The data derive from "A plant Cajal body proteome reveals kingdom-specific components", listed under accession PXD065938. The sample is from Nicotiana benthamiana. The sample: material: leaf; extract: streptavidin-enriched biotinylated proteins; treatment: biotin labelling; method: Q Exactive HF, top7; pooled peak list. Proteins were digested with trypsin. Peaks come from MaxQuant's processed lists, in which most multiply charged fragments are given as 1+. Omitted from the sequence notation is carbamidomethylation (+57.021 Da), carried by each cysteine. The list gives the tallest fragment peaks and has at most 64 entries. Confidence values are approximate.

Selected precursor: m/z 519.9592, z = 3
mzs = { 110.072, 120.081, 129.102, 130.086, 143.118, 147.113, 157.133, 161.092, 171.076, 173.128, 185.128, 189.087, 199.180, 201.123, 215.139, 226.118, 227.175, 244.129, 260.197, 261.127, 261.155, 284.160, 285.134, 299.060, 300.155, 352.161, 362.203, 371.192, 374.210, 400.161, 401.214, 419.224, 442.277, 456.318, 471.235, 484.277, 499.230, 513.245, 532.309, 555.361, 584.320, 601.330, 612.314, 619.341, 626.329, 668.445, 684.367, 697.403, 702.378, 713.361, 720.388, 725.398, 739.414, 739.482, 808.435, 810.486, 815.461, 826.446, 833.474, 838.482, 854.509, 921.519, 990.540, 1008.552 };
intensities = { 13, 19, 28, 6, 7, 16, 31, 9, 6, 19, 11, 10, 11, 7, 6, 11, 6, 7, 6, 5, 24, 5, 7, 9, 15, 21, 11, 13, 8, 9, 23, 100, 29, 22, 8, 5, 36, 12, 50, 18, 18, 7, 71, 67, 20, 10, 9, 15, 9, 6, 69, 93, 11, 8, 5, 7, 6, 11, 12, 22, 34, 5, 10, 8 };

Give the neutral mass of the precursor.
The calculation (m/z − 1.00728) × 3 returns 1556.856 Da.

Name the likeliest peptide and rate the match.
VDHFILLTSLGTNK, probability 0.99

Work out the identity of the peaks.
147.113 y(1) +K, 261.155 y(2) +N, 362.203 y(3) +T, 419.224 y(4) +G, 532.309 y(5) +L, 619.341 y(6) +S, 720.388 y(7) +T, 833.474 y(8) +L, 352.161 b(3) +VDH, 499.230 b(4) +F, 612.314 b(5) +I, 725.398 b(6) +L, 838.482 b(7) +L, 129.102 y(1)-H2O, 130.086 y(1)-NH3, 244.129 y(2)-NH3, 401.214 y(4)-H2O, 601.330 y(6)-H2O, 702.378 y(7)-H2O, 815.461 y(8)-H2O, 921.519 b(8)-H2O, 1008.552 b(9)-H2O, 471.235 a(4), 584.320 a(5), 697.403 a(6), 810.486 a(7), 161.092 int(TS-CO), 171.076 int(TS-H2O), 173.128 int(SL-CO), 189.087 int(TS), 199.180 int(IL-CO), 201.123 int(SL), 215.139 int(LT), 227.175 int(IL), 285.134 int(HF), 400.161 int(DHF), 513.245 int(DHFI), 110.072 imm H, 120.081 imm F

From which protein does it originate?
Protein TIC 62, chloroplastic isoform X1 (LOC104249458, A0A1U7YQE6, Nicotiana sylvestris), residues 209 to 222 (shared; other genes: 2).

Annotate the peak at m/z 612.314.
The ion b(5) gives the peak at m/z 612.314; it corresponds to the first 5 residues (VDHFI), charge 1+.

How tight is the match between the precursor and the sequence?
Computed m/z 519.9594, giving -0.3 ppm error.